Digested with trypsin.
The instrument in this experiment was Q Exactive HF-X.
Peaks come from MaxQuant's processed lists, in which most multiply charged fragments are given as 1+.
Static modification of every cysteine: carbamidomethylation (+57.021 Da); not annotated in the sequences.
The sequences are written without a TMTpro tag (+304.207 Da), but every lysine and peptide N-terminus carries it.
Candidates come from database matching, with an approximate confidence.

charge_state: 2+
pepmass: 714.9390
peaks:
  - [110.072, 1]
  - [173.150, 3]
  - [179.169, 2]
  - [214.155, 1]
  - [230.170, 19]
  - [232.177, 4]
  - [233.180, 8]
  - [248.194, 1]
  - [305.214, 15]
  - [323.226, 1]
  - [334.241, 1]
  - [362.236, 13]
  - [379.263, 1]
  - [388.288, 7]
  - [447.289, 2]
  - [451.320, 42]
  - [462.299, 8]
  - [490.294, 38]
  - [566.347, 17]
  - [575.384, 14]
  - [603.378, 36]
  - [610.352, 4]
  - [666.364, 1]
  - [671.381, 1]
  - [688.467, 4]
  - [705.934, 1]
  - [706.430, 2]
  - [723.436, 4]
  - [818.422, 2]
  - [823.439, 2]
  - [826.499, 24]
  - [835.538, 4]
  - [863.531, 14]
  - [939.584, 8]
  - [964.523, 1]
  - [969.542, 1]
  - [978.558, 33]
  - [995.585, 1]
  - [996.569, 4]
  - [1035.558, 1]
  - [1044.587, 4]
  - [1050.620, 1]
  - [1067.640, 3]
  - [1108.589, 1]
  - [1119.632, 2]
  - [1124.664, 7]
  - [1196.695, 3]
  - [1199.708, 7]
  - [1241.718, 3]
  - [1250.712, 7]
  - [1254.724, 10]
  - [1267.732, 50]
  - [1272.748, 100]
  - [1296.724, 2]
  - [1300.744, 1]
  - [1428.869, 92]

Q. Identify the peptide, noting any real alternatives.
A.
1. GQILFDK - 0.99

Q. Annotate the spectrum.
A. 451.320 (y1); 566.347 (y2); 826.499 (y4); 939.584 (y5); 1067.640 (y6); 362.236 (b1); 490.294 (b2); 603.378 (b3); 863.531 (b5); 978.558 (b6); 1050.620 (y6-NH3); 334.241 (a1); 462.299 (a2); 575.384 (a3); 835.538 (a5); 705.934 (prec-H2O++); 706.430 (prec-NH3++); 1428.869 (prec); 305.214 (cleaved tag)

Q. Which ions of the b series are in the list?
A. b1, b2, b3, b5 and b6.